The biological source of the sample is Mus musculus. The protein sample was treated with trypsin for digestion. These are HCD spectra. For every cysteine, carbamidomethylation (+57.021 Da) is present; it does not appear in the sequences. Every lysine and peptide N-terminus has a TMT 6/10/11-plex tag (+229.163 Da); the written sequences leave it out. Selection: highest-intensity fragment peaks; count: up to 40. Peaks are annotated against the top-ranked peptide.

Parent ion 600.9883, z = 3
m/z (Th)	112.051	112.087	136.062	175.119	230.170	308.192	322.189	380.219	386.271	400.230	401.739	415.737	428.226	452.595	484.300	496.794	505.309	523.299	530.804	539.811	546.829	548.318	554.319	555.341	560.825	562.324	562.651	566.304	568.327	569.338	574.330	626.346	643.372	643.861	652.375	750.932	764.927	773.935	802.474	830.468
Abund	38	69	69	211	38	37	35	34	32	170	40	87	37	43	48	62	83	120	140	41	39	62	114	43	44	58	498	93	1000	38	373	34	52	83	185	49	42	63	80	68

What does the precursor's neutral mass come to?
1799.943 Da, from (m/z − 1.00728) × 3.

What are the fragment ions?
Imm-R-NH3 112.087
y_1 175.119
cleaved tag 230.170
b_3(2+) 322.189
b_1 386.271
y_3 400.230
b_6-NH3(2+) 496.794
b_6(2+) 505.309
y_9-H3PO4(2+) 530.804
b_7-NH3(2+) 560.825
y_5-H3PO4 566.304
prec-H3PO4(3+) 568.327
b_7(2+) 569.338
b_3-NH3 626.346
b_3 643.372
b_9-H3PO4(2+) 652.375
b_11-H3PO4(2+) 764.927

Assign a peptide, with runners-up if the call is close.
RQEPLRQPS(+79.97)PQR - almost certain

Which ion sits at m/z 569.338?
The peak at m/z 569.338 is b_7(2+): the first 7 residues (RQEPLRQ), charge 2+.